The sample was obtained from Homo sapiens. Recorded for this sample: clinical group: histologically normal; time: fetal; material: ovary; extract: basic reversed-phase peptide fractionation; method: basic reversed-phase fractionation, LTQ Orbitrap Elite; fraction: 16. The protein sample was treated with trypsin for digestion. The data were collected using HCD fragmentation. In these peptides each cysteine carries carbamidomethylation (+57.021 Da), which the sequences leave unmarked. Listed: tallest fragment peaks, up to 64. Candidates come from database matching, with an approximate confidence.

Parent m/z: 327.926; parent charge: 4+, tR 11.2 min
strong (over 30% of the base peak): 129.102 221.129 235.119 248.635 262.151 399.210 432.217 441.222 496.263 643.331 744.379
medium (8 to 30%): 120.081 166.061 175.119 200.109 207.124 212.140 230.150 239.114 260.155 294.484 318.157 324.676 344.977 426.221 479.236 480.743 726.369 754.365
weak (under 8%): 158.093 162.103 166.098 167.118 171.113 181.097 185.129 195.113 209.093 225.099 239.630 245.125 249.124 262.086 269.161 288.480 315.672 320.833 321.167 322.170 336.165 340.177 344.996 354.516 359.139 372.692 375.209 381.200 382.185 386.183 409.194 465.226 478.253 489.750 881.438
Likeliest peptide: TKTPHTFPHSR
Probability correct: 95%
Modified residues: none
Molecular formula: C58H89N19O16
Calculated monoisotopic mass: 1307.6735 Da
Intensity explained: 74%
Bond coverage: 9 of 10
Protein: Pericentriolar material 1 protein (PCM1, Q15154)
Position in protein: 77-87
Organism: Homo sapiens
Observed mass: 1307.675 Da
Matched peaks:
120.081 Imm-F
158.093 y(1)-NH3
175.119 y(1)
200.109 y(3)++
207.124 internal PH-CO
212.140 b(2)-H2O
221.129 internal TF-CO
225.099 internal HS
230.150 b(2)
235.119 internal PH
239.114 internal HT
239.630 y(4)-H2O++
245.125 y(2)-NH3
248.635 y(4)++
249.124 internal TF
262.151 y(2)
294.484 y(7)+++
318.157 internal TPH-H2O
322.170 y(5)++
324.676 b(6)-H2O++
336.165 internal TPH
372.692 y(6)++
381.200 y(3)-H2O
382.185 y(3)-NH3
386.183 internal HTF
399.210 y(3)
432.217 y(7)-H2O++
441.222 y(7)++
478.253 y(4)-H2O
479.236 y(4)-NH3
480.743 y(8)-H2O++
489.750 y(8)++
496.263 y(4)
643.331 y(5)
726.369 y(6)-H2O
744.379 y(6)
881.438 y(7)